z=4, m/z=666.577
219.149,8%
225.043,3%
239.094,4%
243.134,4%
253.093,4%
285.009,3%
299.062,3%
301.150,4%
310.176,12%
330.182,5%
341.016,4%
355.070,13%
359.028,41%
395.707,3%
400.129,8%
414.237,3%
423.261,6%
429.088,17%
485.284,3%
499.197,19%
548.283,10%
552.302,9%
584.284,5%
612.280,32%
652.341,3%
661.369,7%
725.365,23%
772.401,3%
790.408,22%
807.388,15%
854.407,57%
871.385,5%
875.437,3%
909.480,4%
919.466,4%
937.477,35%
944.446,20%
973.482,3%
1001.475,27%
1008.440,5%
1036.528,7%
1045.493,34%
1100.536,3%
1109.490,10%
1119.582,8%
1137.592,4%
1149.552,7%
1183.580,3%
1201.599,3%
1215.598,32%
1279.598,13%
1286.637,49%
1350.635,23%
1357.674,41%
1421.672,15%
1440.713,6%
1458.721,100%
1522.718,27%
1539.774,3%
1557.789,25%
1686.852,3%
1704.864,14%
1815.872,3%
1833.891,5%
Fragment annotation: y2 (310.176), y3 (423.261), y4 (552.302), y7 (871.385), y8 (1008.440), y9 (1109.490), y11 (1279.598), y12 (1350.635), y13 (1421.672), y14 (1522.718), b2 (253.093), y7-CH4SO (807.388), y8-CH4SO (944.446), y9-CH4SO (1045.493), y11-CH4SO (1215.598), y12-CH4SO (1286.637), y13-CH4SO (1357.674), y14-CH4SO (1458.721), y15-CH4SO (1557.789), y16-CH4SO (1704.864), y17-CH4SO (1833.891)
Possible peptides: {"DHM[Carbamidomethyl]VLLEFVTAAGITHGM[Oxidation]DELYK": "speculative, 25%", "DHMVLLE[Carbamidomethyl]FVTAAGITHGM[Oxidation]DELYK": "speculative, 10%", "other": "fair, 65%"}
Same sequence; the site is what is uncertain.

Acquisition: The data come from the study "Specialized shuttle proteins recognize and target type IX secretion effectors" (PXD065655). Source organism: Flavobacterium johnsoniae. Recorded for this sample: strain: CJ1827 (streptomycin-resistant derivative of ATCC 17061); material: cell lysate; medium: Casitone Yeast Extract (CYE); extract: anti-GFP co-immunoprecipitation after DSSO cross-linking. Proteins were digested with trypsin. Analysis was carried out on Q Exactive Plus. Fragment peaks have been charge-reduced to 1+ wherever their charge could be determined.